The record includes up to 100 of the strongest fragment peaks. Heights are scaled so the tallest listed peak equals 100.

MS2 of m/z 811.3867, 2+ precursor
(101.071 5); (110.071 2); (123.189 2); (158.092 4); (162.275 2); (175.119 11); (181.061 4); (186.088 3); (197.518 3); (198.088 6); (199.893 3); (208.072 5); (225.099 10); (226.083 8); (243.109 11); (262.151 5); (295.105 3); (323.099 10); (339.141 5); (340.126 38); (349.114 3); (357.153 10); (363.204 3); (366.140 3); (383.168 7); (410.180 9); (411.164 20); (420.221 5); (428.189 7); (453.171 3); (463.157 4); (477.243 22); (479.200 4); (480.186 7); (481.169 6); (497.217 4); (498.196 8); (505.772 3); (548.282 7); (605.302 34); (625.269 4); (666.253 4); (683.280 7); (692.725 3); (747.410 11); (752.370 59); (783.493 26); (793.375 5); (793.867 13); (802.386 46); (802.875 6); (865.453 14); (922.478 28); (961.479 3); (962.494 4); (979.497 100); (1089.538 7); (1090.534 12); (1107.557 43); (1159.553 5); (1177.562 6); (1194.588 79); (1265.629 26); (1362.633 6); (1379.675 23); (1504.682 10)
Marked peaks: {"y1+ +R": 175.119, "y2+ +S": 262.151, "y4+ +GT": 420.221, "y5+ +G": 477.243, "y6+ +A": 548.282, "y7+ +G": 605.302, "y8+ +F": 752.370, "y9+ +I": 865.453, "y10+ +G": 922.478, "y11+ +G": 979.497, "y12+ +Q": 1107.557, "y13+ +S": 1194.588, "y14+ +A": 1265.629, "y15+ +N": 1379.675, "b2+ +QN": 243.109, "b3+ +N": 357.153, "b4+ +A": 428.189, "y1-NH3+": 158.092, "y11-H2O+": 961.479, "y12-H2O+": 1089.538, "y12-NH3+": 1090.534, "y13-NH3+": 1177.562, "y15-NH3+": 1362.633, "b2-H2O+": 225.099, "b2-NH3+": 226.083, "b3-H2O+": 339.141, "b3-NH3+": 340.126, "b4-H2O+": 410.180, "b4-NH3+": 411.164, "b5-H2O+": 497.217, "b5-NH3+": 498.196, "b6-H2O+": 625.269, "b7-NH3+": 683.280, "a1+": 101.071, "p-H2O++": 802.386, "p-NH3++": 802.875, "internal-NA": 186.088}
Candidates, best first: {"QNNASQGGIFGAGGTSR": "99%"}
Share of listed intensity explained: 81%; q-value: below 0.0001; Taxon: Toxoplasma gondii; Precursor neutral mass: 1620.759 Da; Stretches of unproven order: Q1-N2, G14-T15

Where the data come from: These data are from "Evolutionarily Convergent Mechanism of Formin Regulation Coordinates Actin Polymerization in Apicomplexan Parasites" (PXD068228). The specimen is from Toxoplasma gondii ME49. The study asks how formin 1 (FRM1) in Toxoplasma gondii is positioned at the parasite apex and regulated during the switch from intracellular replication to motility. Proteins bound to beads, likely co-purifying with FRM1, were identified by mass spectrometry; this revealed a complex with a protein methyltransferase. Sample conditions: strain: ME49; extract: in-gel tryptic digest. Proteins were subjected to digestion with trypsin. The instrument in this experiment was Orbitrap Eclipse.